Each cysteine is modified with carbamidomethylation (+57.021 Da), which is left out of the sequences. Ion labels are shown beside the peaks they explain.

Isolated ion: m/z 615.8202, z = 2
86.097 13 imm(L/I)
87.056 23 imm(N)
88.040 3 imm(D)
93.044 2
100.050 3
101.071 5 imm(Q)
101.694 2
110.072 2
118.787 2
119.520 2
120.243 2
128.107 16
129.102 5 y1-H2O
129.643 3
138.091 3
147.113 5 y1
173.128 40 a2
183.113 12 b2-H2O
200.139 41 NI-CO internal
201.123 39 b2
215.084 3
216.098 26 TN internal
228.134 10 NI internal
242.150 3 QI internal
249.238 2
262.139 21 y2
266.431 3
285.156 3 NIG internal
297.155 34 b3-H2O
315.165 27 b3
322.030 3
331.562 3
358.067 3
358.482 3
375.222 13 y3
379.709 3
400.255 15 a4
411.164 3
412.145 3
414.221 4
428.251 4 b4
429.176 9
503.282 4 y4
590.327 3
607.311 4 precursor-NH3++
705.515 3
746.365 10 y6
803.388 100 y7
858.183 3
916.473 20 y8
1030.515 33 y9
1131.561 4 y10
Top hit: VTNIGN(deam)QQIDK
Estimated confidence: 50%
Alternative assignments: VTNIGNQ(deam)QIDK (prob. 45%)
Too few site-determining ions to place the modification firmly.
Protein: SCY1-like protein 2 (SCYL2, Q6P3W7); Location: 637-647; Taxon: Homo sapiens; Observed mass: 1229.626 Da

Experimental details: The specimen is from Homo sapiens. The sample: strain: A549; material: cells; treatment: TNF-alpha; extract: FLAG-TNF receptor complex pull-down, in-gel digestion; method: SILAC labelling; fraction: 3. The protease used was trypsin. Frag. method: HCD.